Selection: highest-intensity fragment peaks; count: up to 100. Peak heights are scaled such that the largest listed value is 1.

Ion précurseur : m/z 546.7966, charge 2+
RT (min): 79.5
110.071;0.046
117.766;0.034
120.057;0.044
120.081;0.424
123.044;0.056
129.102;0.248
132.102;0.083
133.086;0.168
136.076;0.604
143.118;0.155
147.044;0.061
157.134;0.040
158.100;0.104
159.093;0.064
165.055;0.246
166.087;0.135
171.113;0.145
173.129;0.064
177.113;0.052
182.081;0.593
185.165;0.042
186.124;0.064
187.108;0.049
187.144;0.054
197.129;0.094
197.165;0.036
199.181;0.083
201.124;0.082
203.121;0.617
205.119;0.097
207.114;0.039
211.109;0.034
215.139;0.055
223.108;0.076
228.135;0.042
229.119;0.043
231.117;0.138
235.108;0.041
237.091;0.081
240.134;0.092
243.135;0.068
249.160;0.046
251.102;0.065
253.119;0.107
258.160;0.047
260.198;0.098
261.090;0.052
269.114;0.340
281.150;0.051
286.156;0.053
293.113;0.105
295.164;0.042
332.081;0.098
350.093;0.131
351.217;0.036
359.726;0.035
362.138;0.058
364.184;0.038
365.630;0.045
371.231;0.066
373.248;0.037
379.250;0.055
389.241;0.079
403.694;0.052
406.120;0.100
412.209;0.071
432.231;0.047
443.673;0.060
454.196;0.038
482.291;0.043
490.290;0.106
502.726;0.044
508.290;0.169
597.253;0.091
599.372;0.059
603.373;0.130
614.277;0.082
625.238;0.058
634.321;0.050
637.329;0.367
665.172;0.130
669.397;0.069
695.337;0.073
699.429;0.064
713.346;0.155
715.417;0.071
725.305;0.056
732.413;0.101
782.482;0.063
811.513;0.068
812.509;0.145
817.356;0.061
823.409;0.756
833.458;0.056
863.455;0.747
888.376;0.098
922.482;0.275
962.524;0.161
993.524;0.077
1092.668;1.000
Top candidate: VAVWEGRIY (confidence 99%)
Mods: none | Formula: C52H77N13O13 | Theoretical neutral mass: 1091.5764 Da | Precursor mass error: +2.1 ppm | Intensity explained: 26% | Backbone bonds with an ion: 7 of 8 | Protein: Kelch-like protein 36 (KLHL36, Q8N4N3) | Residues the ladder does not order: G6-R7
Ions assigned: 182.081 (y1 +Y); 295.164 (y2 +I); 508.290 (y4 +GR); 637.329 (y5 +E); 823.409 (y6 +W); 412.209 (y6++); 922.482 (y7 +V); 993.524 (y8 +A); 171.113 (b2 +VA); 403.694 (y6-NH3++); 143.118 (a2); 136.076 (imm Y); 159.093 (imm W)

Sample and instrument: The sample material stems from Homo sapiens. Experimental condition: material: primary tumor tissue (colon); clinical group: colorectal adenocarcinoma; extract: HLA class I peptides (W6/32 immunoprecipitation). Digestion: none; peptides measured without protease treatment. For these measurements the instrument was Orbitrap Ascend.